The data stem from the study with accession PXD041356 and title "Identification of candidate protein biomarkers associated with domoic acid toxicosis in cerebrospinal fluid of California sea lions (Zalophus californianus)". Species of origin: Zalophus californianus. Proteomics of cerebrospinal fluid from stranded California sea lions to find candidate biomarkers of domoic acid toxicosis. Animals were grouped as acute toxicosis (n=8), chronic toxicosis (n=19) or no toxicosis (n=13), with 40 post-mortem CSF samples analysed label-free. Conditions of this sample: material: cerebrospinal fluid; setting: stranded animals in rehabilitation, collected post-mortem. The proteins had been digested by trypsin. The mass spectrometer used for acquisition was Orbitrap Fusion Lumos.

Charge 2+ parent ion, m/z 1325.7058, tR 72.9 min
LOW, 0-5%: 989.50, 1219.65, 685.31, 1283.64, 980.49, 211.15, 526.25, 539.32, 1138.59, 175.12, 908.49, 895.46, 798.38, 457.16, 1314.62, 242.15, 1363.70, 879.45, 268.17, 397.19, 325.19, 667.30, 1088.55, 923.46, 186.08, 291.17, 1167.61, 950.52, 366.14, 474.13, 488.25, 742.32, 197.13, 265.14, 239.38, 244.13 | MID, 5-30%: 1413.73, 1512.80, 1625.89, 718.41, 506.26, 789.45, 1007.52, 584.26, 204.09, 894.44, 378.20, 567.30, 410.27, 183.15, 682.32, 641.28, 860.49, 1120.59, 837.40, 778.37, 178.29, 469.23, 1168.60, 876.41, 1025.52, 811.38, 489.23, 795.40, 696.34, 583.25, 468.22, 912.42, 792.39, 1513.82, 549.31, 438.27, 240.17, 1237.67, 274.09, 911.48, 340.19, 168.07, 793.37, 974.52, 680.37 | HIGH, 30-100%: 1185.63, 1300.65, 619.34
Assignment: GLGPIEEDTILVIDPNNAAVLQSSGK
Posterior probability: 0.99
Other possibilities: none close
Chemical formula: C115H192N30O41
Precursor mass error: +4.1 ppm
Intensity explained: 66%
Bonds covered: 17 of 25
Explained peaks: 183.15 internal PI-28 | 211.15 internal PI | 242.15 internal LQ | 268.17 internal LGP | 291.17 y3 | 325.19 b4 | 340.19 internal PIE | 378.20 y4 | 410.27 a5 | 438.27 b5 | 468.22 internal PNNAA | 488.25 y5-18 | 489.23 y5-17 | 506.26 y5 | 549.31 b6-18 | 584.26 internal PIEED | 619.34 y6 | 718.41 y7 | 789.45 y8 | 793.37 b8-18 | 811.38 b8 | 860.49 y9 | 912.42 b9 | 974.52 y10 | 1007.52 b10-18 | 1025.52 b10 | 1120.59 b11-18 | 1138.59 b11 | 1167.61 y12-18 | 1168.60 y12-17 | 1185.63 y12 | 1219.65 b12-18 | 1237.67 b12 | 1283.64 y13-17 | 1300.65 y13 | 1413.73 y14 | 1512.80 y15 | 1625.89 y16